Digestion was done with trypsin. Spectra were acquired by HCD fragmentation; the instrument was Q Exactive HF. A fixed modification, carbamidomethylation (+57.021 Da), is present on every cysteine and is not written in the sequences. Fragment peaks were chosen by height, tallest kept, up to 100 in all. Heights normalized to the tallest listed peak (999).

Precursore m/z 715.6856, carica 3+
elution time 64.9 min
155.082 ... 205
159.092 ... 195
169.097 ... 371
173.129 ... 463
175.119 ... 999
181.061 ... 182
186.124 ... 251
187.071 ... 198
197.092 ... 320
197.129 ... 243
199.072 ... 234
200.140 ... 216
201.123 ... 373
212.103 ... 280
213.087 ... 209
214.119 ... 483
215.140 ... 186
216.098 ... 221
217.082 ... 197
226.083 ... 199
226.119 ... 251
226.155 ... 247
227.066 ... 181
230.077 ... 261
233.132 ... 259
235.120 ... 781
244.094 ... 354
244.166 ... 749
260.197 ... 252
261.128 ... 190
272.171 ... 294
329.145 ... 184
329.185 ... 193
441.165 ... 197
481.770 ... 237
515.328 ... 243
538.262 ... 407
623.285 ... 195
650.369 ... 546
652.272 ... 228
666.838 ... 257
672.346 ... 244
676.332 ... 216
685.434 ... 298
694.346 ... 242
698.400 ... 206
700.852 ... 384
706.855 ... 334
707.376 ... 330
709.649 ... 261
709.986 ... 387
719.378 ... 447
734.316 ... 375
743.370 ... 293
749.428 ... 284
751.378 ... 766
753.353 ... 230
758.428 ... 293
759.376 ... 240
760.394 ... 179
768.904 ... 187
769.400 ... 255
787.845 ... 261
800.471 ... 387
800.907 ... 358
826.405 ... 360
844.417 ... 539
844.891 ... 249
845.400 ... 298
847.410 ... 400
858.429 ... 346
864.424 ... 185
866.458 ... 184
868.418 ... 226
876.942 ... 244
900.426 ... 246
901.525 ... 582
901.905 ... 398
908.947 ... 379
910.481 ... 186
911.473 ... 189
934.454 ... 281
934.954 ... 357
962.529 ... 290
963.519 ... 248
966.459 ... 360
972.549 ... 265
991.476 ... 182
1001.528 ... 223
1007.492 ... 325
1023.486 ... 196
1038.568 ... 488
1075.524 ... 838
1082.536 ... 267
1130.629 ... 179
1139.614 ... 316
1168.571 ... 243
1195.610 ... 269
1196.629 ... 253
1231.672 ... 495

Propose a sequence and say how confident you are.
- VNDTDVTNM[Oxidation]THTDAVNLLR (99%)

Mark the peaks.
175.12 → y1
751.38 → y13 2+
901.53 → y8
1038.57 → y9
214.12 → b2
719.38 → y13-CH4SO 2+
800.47 → y7
700.85 → y12 2+
908.95 → y16 2+
966.46 → y17 2+
800.91 → y14 2+
858.43 → y15 2+
197.09 → b2-NH3
1139.61 → y10
685.43 → y6
186.12 → a2
900.43 → y16-NH3 2+
876.94 → y16-CH4SO 2+
515.33 → y4
694.35 → parent-CH4SO 3+
1023.49 → y18 2+
329.15 → b3

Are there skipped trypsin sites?
Zero missed sites.

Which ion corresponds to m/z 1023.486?
m/z 1023.486 corresponds to y18 2+, i.e. the last 18 residues (NDTDVTNMTHTDAVNLLR), charge 2+.